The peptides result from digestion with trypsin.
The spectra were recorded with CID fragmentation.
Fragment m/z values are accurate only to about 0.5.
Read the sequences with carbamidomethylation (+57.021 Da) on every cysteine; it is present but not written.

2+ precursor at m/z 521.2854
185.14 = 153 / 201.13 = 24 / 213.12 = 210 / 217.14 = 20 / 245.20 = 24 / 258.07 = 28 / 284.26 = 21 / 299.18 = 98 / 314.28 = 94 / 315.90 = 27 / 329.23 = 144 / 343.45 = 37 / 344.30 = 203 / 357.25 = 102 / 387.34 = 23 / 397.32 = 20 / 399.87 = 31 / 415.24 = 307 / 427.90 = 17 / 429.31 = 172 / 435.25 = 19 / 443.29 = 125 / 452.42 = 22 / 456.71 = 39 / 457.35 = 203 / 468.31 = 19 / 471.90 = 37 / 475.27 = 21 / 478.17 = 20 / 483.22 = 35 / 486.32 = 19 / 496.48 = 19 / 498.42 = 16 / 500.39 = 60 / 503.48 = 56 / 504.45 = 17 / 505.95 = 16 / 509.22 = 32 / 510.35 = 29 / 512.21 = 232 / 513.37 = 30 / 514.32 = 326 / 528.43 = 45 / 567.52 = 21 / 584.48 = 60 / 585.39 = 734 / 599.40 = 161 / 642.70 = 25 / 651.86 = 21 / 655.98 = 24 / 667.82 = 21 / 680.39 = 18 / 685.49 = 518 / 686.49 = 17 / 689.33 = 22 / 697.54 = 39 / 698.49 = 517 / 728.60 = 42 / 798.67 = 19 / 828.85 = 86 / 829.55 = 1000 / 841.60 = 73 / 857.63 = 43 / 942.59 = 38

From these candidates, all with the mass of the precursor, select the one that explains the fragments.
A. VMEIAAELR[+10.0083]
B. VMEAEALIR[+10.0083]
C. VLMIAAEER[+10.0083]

Choice C, VLMIAAEER[+10.0083]. Matched b and y ions per candidate: 5 for A, 4 for B and 18 for C.

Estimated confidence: 0.99
Annotated peaks: 185.14 y1; 213.12 b2; 314.28 y2; 344.30 b3; 415.24 y7++; 443.29 y3; 457.35 b4; 471.90 y8++; 500.39 a5; 512.21 p-H2O++; 514.32 y4; 528.43 b5; 585.39 y5; 599.40 b6; 698.49 y6; 728.60 b7; 829.55 y7; 857.63 b8; 942.59 y8